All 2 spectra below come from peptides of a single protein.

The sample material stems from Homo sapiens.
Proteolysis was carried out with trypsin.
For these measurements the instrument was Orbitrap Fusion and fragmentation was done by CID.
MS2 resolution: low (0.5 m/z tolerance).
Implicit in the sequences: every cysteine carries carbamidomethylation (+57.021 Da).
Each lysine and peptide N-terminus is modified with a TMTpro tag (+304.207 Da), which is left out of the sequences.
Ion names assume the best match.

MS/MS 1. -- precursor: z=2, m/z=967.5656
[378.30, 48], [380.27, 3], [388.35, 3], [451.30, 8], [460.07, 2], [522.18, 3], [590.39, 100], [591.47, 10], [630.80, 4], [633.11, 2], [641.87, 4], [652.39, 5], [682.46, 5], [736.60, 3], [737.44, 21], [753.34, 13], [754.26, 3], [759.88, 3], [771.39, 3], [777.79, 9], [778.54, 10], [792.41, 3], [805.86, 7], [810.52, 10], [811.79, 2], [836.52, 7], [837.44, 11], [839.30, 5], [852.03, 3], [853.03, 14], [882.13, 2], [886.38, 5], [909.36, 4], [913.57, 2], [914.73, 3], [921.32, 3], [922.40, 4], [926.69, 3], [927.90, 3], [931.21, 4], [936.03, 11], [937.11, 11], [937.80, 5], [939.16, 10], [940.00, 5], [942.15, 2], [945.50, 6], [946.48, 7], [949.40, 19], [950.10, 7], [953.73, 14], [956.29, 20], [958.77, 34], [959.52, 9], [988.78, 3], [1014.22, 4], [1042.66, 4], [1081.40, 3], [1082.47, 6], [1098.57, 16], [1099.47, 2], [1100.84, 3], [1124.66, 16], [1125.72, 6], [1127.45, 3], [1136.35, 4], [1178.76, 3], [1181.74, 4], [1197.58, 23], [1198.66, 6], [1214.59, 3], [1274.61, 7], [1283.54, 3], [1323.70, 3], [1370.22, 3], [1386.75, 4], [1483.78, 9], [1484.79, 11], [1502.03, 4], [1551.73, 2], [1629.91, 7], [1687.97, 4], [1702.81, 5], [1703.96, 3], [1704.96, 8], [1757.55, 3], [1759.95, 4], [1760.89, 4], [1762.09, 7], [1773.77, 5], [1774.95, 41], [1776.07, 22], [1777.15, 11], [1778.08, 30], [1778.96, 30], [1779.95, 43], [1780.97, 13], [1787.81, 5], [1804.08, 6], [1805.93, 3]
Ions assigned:
451.30	y1 +K
652.39	y3 +SN
753.34	y4 +T
810.52	y5 +G
1098.57	y7 +CQ
1197.58	y8 +V
737.44	b1 +K
836.52	b2 +V
1124.66	b4 +CQ
1181.74	b5 +G
1483.78	b8 +TSN
792.41	y5-H2O
590.39	y8-H2O++
958.77	precursor-H2O++
959.52	precursor-NH3++
754.26	y4 isotope
1099.47	y7 isotope
1125.72	b4 isotope
1198.66	y8 isotope
Assignment: KVCQGTSNK - 99%

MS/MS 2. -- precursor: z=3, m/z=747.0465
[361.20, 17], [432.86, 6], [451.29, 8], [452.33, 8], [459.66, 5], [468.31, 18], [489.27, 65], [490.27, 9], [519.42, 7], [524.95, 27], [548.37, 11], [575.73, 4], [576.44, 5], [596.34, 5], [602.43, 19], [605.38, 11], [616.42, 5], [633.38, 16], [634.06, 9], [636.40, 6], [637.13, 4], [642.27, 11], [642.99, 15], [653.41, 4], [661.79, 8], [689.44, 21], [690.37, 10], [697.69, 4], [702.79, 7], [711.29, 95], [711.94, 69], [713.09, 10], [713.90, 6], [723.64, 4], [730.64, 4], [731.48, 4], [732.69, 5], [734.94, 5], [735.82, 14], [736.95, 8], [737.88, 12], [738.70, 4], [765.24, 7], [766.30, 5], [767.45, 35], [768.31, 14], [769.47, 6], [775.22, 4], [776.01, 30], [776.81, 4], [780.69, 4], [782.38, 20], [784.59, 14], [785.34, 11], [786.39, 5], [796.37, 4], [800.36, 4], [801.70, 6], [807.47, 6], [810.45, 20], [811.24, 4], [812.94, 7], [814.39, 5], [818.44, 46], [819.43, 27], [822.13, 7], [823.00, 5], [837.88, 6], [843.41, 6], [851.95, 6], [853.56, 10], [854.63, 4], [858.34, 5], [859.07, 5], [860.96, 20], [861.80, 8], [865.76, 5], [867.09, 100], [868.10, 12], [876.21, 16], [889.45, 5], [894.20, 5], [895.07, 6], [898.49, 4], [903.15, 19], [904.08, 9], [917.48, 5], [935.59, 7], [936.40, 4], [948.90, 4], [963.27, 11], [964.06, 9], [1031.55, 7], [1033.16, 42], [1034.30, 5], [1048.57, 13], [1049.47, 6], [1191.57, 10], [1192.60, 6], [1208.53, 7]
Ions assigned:
361.20	y2 +WR
489.27	y3 +Q
602.43	y4 +I
689.44	y5 +S
818.44	y6 +E
1191.57	y9 +CNV
653.41	b3 +FSN
767.45	b4 +N
935.59	b6 +PA
1048.57	b7 +L
661.79	b9++ +CN
711.29	b10++ +V
776.01	b11++ +E
876.21	b13++ +SI
1033.16	b15++ +QW
636.40	b3-NH3
810.45	b12-H2O++
867.09	b13-H2O++
490.27	y3 isotope
690.37	y5 isotope
768.31	b4 isotope
936.40	b6 isotope
1049.47	b7 isotope
1192.60	y9 isotope
Assignment: FSNNPALCNVESIQWR - 99%

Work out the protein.
Epidermal growth factor receptor (EGFR, P00533).

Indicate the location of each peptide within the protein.
KVCQGTSNK (29-37), FSNNPALCNVESIQWR (150-165).

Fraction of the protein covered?
Residues covered: 25; residues in the protein: 1210; coverage: 2%.